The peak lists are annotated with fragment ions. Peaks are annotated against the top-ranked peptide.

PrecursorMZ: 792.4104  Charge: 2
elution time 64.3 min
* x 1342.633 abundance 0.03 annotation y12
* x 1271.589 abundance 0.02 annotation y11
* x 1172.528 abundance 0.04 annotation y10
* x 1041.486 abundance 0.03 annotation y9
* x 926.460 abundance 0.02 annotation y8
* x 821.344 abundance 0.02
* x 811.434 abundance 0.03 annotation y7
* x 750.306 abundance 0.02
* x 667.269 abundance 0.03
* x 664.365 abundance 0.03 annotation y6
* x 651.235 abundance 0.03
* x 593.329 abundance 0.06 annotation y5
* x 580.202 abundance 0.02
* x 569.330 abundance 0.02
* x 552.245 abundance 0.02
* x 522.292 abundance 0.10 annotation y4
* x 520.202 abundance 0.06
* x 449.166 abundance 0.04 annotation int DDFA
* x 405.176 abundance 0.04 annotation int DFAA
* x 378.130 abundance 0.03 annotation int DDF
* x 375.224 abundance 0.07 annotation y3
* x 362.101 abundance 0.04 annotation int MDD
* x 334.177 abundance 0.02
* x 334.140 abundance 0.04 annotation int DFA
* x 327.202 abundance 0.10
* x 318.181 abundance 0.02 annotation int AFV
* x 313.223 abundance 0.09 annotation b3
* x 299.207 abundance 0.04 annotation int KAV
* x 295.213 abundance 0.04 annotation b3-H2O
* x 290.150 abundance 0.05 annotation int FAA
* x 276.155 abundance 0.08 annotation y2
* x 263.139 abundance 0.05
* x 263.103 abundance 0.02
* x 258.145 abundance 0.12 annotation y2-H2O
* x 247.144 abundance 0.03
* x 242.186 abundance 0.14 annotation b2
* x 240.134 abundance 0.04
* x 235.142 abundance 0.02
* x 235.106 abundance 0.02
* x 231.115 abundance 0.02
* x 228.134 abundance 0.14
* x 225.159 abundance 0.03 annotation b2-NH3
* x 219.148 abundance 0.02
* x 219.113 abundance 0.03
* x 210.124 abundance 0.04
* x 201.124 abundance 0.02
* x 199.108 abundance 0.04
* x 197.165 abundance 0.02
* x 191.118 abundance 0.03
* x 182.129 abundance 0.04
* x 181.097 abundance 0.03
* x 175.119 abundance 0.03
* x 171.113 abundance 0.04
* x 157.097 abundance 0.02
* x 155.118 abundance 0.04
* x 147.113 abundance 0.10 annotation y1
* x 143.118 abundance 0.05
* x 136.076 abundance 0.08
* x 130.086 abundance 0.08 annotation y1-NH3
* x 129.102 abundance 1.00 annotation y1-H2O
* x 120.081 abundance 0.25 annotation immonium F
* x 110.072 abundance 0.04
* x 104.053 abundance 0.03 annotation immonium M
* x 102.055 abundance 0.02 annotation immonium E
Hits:
  LKAVMDDFAAFVEK [0.99]
Modifications: none
Calculated monoisotopic mass: 1582.8065 Da
Error: -0.2 ppm
Bond coverage: 12 of 13
Taxon: Homo sapiens
Neutral mass: 1582.806 Da

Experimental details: Sample species: Homo sapiens. Experimental condition: material: peripheral blood mononuclear cell culture supernatant; treatment: untreated control; extract: secreted proteins; method: Q Exactive shotgun proteomics. The peptide ions were fragmented by HCD.